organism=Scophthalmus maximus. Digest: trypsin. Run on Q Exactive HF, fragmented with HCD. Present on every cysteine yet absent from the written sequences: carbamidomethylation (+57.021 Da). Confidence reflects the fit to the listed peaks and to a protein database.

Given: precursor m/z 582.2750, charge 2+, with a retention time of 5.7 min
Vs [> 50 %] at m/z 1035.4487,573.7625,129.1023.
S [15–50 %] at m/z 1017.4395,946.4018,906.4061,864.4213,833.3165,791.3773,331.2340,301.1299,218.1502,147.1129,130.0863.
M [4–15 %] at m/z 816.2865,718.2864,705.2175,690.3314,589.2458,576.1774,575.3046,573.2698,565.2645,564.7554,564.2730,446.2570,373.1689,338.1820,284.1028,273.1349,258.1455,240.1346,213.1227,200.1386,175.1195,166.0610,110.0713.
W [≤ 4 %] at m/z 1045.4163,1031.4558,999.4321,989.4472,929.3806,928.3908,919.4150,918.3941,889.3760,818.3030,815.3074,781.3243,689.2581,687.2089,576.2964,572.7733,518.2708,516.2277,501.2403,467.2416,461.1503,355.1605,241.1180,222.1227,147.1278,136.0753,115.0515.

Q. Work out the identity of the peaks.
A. 129.1023 -> y(1)-H2O | 130.0863 -> y(1)-NH3 | 147.1129 -> y(1) | 200.1386 -> y(2)-H2O | 218.1502 -> y(2) | 240.1346 -> b(2)-H2O | 241.1180 -> b(2)-NH3 | 258.1455 -> b(2) | 331.2340 -> y(3) | 355.1605 -> b(3)-H2O | 373.1689 -> b(3) | 446.2570 -> y(4) | 461.1503 -> internal-EDTD | 573.2698 -> p-H2O²⁺ | 573.7625 -> p-NH3²⁺ | 575.3046 -> y(5) | 589.2458 -> b(5) | 690.3314 -> y(6) | 718.2864 -> b(6) | 791.3773 -> y(7) | 815.3074 -> b(7)-H2O | 816.2865 -> b(7)-NH3 | 833.3165 -> b(7) | 889.3760 -> y(8)-NH3 | 906.4061 -> y(8) | 928.3908 -> b(8)-H2O | 929.3806 -> b(8)-NH3 | 946.4018 -> b(8) | 989.4472 -> a(9) | 999.4321 -> b(9)-H2O | 1017.4395 -> b(9) | 1035.4487 -> y(9)

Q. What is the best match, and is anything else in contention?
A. KEDTDEDIAK (confidence 99%)

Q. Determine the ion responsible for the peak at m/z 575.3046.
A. m/z 575.3046, ion y(5), the last 5 residues (EDIAK), charge 1+.

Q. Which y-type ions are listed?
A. y1, y2, y3, y4, y5, y6, y7, y8 and y9.

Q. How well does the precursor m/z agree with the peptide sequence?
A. Against the calculated m/z of 582.2750, the error is +0.1 ppm.